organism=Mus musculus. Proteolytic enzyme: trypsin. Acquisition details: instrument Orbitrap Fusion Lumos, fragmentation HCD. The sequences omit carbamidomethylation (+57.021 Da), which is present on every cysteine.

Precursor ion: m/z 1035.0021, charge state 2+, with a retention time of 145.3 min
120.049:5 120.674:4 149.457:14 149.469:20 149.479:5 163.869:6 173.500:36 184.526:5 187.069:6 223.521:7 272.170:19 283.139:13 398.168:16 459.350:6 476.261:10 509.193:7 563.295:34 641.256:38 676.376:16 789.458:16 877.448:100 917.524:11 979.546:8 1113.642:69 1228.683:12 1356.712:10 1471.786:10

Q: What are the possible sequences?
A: GEEPGQDQDPVQLLSGFPR
Confidence: confident

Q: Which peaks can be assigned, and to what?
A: 187.069 -> b(2) | 272.170 -> y(2) | 283.139 -> int PGQ | 398.168 -> int PGQD | 476.261 -> y(4) | 563.295 -> y(5) | 641.256 -> int PGQDQD | 676.376 -> y(6) | 789.458 -> y(7) | 877.448 -> y(16)²⁺ | 917.524 -> y(8) | 1113.642 -> y(10) | 1228.683 -> y(11) | 1356.712 -> y(12)